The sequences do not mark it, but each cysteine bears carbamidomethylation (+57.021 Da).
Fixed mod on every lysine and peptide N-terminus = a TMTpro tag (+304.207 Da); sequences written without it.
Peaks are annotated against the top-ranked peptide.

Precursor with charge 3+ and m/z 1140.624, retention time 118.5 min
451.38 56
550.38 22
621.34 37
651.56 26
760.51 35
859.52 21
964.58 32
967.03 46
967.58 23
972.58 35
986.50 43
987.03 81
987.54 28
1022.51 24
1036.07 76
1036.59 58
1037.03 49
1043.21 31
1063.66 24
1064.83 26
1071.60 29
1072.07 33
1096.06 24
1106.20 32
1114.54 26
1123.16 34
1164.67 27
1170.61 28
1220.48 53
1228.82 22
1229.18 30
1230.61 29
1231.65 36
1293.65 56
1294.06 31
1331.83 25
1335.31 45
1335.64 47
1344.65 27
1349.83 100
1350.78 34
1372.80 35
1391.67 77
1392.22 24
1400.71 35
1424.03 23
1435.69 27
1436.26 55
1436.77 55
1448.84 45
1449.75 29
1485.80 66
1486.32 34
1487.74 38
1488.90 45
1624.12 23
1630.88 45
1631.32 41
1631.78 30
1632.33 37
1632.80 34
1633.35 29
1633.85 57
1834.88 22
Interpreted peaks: {"451.38": "y1", "550.38": "y2", "621.34": "y3", "651.56": "b9++", "760.51": "b4", "859.52": "b5", "964.58": "y6", "967.03": "y15++", "972.58": "b6", "986.50": "b15++", "1036.07": "b16++", "1063.66": "y7", "1071.60": "b17++", "1096.06": "y18++", "1164.67": "y8", "1228.82": "b20++", "1230.61": "b8", "1293.65": "b21++", "1331.83": "y10-H2O", "1349.83": "y10", "1350.78": "y10 M+1", "1372.80": "b10", "1400.71": "b23++", "1435.69": "b24++", "1448.84": "y11", "1449.75": "y11 M+1", "1487.74": "b11", "1834.88": "b14"}
Potential peptides:
- QIVDVLEEAADAFEHVANTVETIAVK [99%]
PTMs: only the fixed ones
Calculated mass: 3418.8481 Da
Matched intensity: 42%
Backbone bonds with an ion: 18 of 25
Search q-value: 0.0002
Observed mass: 3418.850 Da

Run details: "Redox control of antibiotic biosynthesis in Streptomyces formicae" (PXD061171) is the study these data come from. The sample analysed here came from Streptomyces formicae. Sample conditions: material: whole-cell biomass; medium: SFM agar; time: 5 days growth. Protease: trypsin. The instrument in this experiment was Orbitrap Eclipse; ions were fragmented by CID. The fragment scans are low resolution (about ±0.5 m/z).